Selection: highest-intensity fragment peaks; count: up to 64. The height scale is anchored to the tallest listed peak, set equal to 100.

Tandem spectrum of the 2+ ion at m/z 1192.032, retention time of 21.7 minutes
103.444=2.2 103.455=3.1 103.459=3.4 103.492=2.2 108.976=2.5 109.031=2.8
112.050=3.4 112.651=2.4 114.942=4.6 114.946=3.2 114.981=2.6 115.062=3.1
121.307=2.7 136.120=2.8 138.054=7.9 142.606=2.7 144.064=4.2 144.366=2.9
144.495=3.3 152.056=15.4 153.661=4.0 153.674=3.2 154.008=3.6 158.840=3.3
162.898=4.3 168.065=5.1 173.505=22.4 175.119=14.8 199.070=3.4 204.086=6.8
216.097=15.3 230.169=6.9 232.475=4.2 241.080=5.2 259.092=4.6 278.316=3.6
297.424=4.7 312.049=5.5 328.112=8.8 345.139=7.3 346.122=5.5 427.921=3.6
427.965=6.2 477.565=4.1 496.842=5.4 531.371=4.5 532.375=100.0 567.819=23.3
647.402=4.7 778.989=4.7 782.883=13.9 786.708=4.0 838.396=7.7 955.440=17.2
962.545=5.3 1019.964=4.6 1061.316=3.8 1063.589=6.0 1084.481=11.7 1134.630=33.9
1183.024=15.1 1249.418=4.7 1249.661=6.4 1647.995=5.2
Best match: SQEESEEGEEDATSEVDK[TMT6plex]R
Confidence: secure
Alternatives: -
Mods: a TMT 6/10/11-plex tag on K18 | Chemical formula: C91[13C]4H152N25[15N]O45 | Monoisotopic mass: 2382.0509 Da | Intensity explained: 58% | Bonds covered: 11 of 18 | Protein match: Secretogranin-1 (CHGB, P05060) | Location: 259-277 | Protein's organism: Homo sapiens
Annotation:
103.444=2.2 [unknown] 103.455=3.1 [unknown] 103.459=3.4 [unknown] 103.492=2.2 [unknown] 108.976=2.5 [unknown] 109.031=2.8 [unknown]
112.050=3.4 [unknown] 112.651=2.4 [unknown] 114.942=4.6 [unknown] 114.946=3.2 [unknown] 114.981=2.6 [unknown] 115.062=3.1 [unknown]
121.307=2.7 [unknown] 136.120=2.8 [unknown] 138.054=7.9 [unknown] 142.606=2.7 [unknown] 144.064=4.2 [unknown] 144.366=2.9 [unknown]
144.495=3.3 [unknown] 152.056=15.4 [unknown] 153.661=4.0 [unknown] 153.674=3.2 [unknown] 154.008=3.6 [unknown] 158.840=3.3 [unknown]
162.898=4.3 [unknown] 168.065=5.1 [unknown] 173.505=22.4 [unknown] 175.119=14.8 [y1] 199.070=3.4 [b2-NH3] 204.086=6.8 [unknown]
216.097=15.3 [b2] 230.169=6.9 [whole tag] 232.475=4.2 [unknown] 241.080=5.2 [internal-EE-H2O] 259.092=4.6 [internal-EE] 278.316=3.6 [unknown]
297.424=4.7 [unknown] 312.049=5.5 [unknown] 328.112=8.8 [b3-NH3] 345.139=7.3 [b3] 346.122=5.5 [internal-EES] 427.921=3.6 [unknown]
427.965=6.2 [unknown] 477.565=4.1 [unknown] 496.842=5.4 [unknown] 531.371=4.5 [unknown] 532.375=100.0 [y2] 567.819=23.3 [unknown]
647.402=4.7 [y3] 778.989=4.7 [unknown] 782.883=13.9 [y12++] 786.708=4.0 [unknown] 838.396=7.7 [y13-H2O++] 955.440=17.2 [y15++]
962.545=5.3 [y6] 1019.964=4.6 [y16++] 1061.316=3.8 [unknown] 1063.589=6.0 [y7] 1084.481=11.7 [y17++] 1134.630=33.9 [y8]
1183.024=15.1 [precursor-H2O++] 1249.418=4.7 [unknown] 1249.661=6.4 [y9] 1647.995=5.2 [unknown]

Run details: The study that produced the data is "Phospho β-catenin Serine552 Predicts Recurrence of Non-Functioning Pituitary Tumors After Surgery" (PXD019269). Sample origin: Homo sapiens. Conditions of this sample: material: pituitary tumour tissue; clinical group: non-functioning pituitary tumour; extract: TiO2 phosphopeptide enrichment; tmt channels: non-invasive/non-recurrent (126), invasive (127, 129), recurrent (130); fraction: bRPLC fraction 5. Protease for the digest: trypsin. Note that the data were acquired on LTQ Orbitrap with HCD fragmentation.